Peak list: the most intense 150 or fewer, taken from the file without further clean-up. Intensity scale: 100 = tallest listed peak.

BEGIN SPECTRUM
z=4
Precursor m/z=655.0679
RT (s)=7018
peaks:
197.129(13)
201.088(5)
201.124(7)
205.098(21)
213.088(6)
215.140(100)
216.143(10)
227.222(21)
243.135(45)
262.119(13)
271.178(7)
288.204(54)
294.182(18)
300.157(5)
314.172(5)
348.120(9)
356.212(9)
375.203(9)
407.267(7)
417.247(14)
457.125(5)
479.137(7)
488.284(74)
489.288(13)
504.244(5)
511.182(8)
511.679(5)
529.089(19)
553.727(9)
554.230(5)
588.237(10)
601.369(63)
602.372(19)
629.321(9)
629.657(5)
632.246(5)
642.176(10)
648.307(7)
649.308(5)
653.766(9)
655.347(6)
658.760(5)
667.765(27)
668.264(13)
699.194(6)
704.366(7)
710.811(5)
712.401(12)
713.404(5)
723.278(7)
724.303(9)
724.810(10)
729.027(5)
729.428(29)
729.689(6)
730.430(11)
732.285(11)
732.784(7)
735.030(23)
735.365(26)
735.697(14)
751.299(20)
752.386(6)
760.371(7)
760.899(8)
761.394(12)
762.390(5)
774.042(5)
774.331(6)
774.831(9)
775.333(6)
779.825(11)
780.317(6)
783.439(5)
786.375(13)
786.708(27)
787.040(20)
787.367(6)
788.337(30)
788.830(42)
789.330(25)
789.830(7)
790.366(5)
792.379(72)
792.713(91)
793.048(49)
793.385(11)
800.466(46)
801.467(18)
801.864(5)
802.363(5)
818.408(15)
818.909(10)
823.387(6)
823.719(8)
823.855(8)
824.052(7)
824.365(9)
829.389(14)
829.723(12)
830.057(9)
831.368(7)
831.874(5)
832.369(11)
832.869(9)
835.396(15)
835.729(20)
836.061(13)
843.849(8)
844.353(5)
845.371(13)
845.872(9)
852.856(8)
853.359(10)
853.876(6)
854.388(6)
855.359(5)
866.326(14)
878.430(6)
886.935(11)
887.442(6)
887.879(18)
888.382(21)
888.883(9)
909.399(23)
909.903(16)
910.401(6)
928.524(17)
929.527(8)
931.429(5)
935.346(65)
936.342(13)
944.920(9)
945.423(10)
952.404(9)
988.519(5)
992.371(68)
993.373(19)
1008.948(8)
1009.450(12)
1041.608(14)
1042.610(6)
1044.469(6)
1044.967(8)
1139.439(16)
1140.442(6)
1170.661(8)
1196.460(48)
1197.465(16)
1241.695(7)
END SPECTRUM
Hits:
- LEGDSTELHDQIAELQAQIAELR + a calcium ion in place of two protons (+37.947 Da) (site open) - fairly high
From protein: Myosin-9a isoform X1 (myh9a, A0A8M2BD16) | Organism: Danio rerio
Identified fragments: 201.088 = int(AE), 215.140 = a2, 216.143 = a2 M+1, 243.135 = b2, 271.178 = y2-17, 288.204 = y2, 300.157 = b3, 314.172 = int(IAE), 356.212 = y6-18(2+), 417.247 = y3, 488.284 = y4, 489.288 = y4 M+1, 601.369 = y5, 602.372 = y5 M+1, 629.321 = y16(3+), 629.657 = y16(3+) M+1, 632.246 = b11(2+), 712.401 = y6-17, 713.404 = y6-17 M+1, 724.303 = b13(2+), 724.810 = b13(2+) M+1, 729.428 = y6, 730.430 = y6 M+1, 735.030 = y19(3+), 735.365 = y19(3+) M+1, 735.697 = y19(3+) M+2, 779.825 = b14-18(2+), 780.317 = b14-17(2+), 783.439 = y7-17, 788.830 = b14(2+), 789.330 = b14(2+) M+1, 789.830 = b14(2+) M+2, 792.379 = y21(3+), 792.713 = y21(3+) M+1, 793.048 = y21(3+) M+2, 793.385 = y21(3+) M+3, 800.466 = y7, 801.467 = y7 M+1, 818.408 = y14(2+), 818.909 = y14(2+) M+1, 835.396 = y22(3+), 835.729 = y22(3+) M+1, 836.061 = y22(3+) M+2, 845.371 = b15(2+), 845.872 = b15(2+) M+1, 878.430 = y15-17(2+), 886.935 = y15(2+), 887.442 = y15(2+) M+1, 909.399 = b16(2+), 909.903 = b16(2+) M+1, 910.401 = b16(2+) M+2, 928.524 = y8, 929.527 = y8 M+1, 944.920 = b17(2+), 945.423 = b17(2+) M+1, 1008.948 = b18(2+), 1009.450 = b18(2+) M+1, 1041.608 = y9, 1042.610 = y9 M+1, 1170.661 = y10, 1241.695 = y11

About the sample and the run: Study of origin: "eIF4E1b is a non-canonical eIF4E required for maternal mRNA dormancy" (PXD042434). Taxon: Danio rerio. The peptides result from digestion with trypsin. The method of fragmentation was HCD.